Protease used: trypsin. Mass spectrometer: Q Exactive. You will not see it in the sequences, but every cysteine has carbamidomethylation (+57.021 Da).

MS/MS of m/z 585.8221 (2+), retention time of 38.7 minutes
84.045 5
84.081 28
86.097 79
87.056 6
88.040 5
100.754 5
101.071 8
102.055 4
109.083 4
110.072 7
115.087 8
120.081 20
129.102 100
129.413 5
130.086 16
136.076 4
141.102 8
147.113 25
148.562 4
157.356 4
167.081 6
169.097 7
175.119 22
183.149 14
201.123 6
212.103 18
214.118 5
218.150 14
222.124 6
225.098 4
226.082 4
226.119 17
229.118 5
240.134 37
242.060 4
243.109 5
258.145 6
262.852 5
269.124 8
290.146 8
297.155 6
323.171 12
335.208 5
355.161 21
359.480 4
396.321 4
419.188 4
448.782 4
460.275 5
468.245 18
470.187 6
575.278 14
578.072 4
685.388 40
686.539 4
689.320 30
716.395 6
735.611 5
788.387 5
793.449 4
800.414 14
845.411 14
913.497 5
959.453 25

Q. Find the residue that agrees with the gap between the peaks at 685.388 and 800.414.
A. gap=115.026; residue=aspartate (D); residue mass=115.027

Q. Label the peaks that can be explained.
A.
147.113  y1
218.150  y2
460.275  y4
685.388  y6
800.414  y7
913.497  y8
258.145  b2
129.102  y1-H2O
130.086  y1-NH3
201.123  y2-NH3
240.134  b2-H2O
468.245  b4-H2O
102.055  a1
355.161  PQE internal
470.187  DPQE internal
84.045  imm(E-H2O)
84.081  imm(K-NH3)
86.097  imm(L/I)
88.040  imm(D)
101.071  imm(Q)

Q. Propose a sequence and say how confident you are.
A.
1. EKLDPQEIAK: firm

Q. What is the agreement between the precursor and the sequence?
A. Calc. m/z 585.8219, error +0.4 ppm.

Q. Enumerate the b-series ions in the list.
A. b2.

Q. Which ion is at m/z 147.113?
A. The signal at m/z 147.113 corresponds to y1, namely the last residue (K), charge 1+.

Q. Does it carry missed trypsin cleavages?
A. It contains 1, located after K2.